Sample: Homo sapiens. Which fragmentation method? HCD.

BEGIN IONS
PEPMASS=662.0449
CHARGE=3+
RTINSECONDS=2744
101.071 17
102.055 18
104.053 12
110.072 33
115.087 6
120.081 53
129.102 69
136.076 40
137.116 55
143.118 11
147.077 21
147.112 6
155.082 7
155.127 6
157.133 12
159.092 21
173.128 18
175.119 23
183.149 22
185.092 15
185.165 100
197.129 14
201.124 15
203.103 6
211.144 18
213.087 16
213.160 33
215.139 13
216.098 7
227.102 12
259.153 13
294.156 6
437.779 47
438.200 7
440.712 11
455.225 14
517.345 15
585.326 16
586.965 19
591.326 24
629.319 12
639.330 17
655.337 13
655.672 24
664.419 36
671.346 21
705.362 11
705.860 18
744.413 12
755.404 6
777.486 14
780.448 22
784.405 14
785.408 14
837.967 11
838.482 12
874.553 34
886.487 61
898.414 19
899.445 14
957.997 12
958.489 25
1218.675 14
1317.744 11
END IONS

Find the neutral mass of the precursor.
The expression (m/z − 1.00728) × 3 evaluates to 1983.113 Da.

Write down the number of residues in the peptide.
19 amino acid residues.

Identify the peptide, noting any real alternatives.
LVPDGGKVEGGTPLFTLRK
How sure: 99%
Next best: none

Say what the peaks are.
y1 +K: 147.11
y4 +TLR: 517.35
y5 +F: 664.42
y6 +L: 777.49
y7 +P: 874.55
y7²⁺: 437.78
y11: 1218.68
y12 +V: 1317.74
y15²⁺ +GGK: 780.45
y16²⁺ +D: 837.97
y17²⁺ +P: 886.49
y17³⁺: 591.33
b2 +LV: 213.16
y1-H2O: 129.10
a2: 185.17
int. GGT: 216.10
int. PDGGK: 455.23
immonium E: 102.06
immonium F: 120.08